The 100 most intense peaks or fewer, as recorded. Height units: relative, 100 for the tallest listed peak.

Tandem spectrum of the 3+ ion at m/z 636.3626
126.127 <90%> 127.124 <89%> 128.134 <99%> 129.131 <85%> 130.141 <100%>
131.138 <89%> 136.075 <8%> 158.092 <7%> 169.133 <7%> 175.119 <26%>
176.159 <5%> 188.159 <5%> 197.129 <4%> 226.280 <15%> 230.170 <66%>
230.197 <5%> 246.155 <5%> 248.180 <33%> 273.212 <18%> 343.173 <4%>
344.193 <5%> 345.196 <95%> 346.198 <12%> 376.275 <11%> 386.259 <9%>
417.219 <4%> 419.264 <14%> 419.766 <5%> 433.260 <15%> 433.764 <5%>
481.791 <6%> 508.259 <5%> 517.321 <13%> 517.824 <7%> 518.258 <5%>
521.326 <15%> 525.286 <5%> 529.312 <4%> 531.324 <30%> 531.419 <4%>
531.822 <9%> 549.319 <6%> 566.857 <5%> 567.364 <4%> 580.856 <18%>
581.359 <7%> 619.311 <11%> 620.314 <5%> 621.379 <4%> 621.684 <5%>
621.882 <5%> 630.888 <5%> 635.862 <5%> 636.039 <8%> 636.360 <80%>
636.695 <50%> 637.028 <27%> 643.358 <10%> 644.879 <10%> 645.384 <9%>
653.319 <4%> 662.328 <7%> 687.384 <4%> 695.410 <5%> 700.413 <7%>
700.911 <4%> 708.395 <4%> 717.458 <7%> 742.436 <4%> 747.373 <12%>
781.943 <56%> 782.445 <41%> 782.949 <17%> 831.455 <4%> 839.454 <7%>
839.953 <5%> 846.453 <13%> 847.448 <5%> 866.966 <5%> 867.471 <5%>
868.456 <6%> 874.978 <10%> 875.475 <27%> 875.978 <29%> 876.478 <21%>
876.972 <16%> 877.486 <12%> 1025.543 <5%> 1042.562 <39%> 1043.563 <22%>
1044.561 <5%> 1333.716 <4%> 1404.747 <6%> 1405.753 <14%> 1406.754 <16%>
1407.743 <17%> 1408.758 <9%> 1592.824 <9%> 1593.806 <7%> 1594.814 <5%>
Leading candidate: [+229.1629]-N[+0.9840]YK[+229.1629]PVVQTTGNAR
Posterior probability: 0.99
Modifications: a TMT 6/10/11-plex tag on the N-terminus, deamidation on N1 and a TMT 6/10/11-plex tag on K3
Elemental formula: C78[13C]8H141N21[15N]2O25
Monoisotopic mass: 1906.0678 Da
Matched intensity: 73%
Cleavages seen: 11 of 12
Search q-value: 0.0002
Source protein: Neutral cholesterol ester hydrolase 1 (NCEH1, Q6PIU2)
Organism: Homo sapiens
Order taken from the database: G10-N11
Peak assignments: 126.127 -> reporter ion; 127.124 -> reporter ion; 128.134 -> reporter ion; 129.131 -> reporter ion; 130.141 -> reporter ion; 131.138 -> reporter ion; 136.075 -> Y immonium; 158.092 -> y1-NH3; 169.133 -> PV-CO internal; 175.119 -> y1; 197.129 -> PV internal; 230.170 -> whole tag; 246.155 -> y2; 343.173 -> y3-NH3; 345.196 -> b1; 346.198 -> b1+i; 417.219 -> y4; 433.260 -> b3²⁺; 433.764 -> b3²⁺+i; 481.791 -> b4²⁺; 508.259 -> b2; 521.326 -> YK[+229.1629] internal; 531.324 -> b5²⁺; 531.822 -> b5²⁺+i; 580.856 -> b6²⁺; 581.359 -> b6²⁺+i; 619.311 -> y6; 620.314 -> y6+i; 636.360 -> prec³⁺; 636.695 -> prec³⁺+i; 637.028 -> prec³⁺+2i; 644.879 -> b7²⁺; 645.384 -> b7²⁺+i; 695.410 -> b8²⁺; 700.413 -> y11²⁺; 700.911 -> y11²⁺+i; 747.373 -> y7; 781.943 -> y12²⁺; 782.445 -> y12²⁺+i; 782.949 -> y12²⁺+2i; 831.455 -> b11²⁺; 846.453 -> y8; 1025.543 -> y10-NH3; 1042.562 -> y10; 1043.563 -> y10+i; 1044.561 -> y10+2i

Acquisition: Material from Homo sapiens was analysed. Sample conditions: strain: SaOS-2; material: osteosarcoma cells; tmt mix: MST4 overexpression and empty vector control, three replicates each. The digesting enzyme was trypsin. Instrument = Orbitrap Fusion; fragmentation = HCD.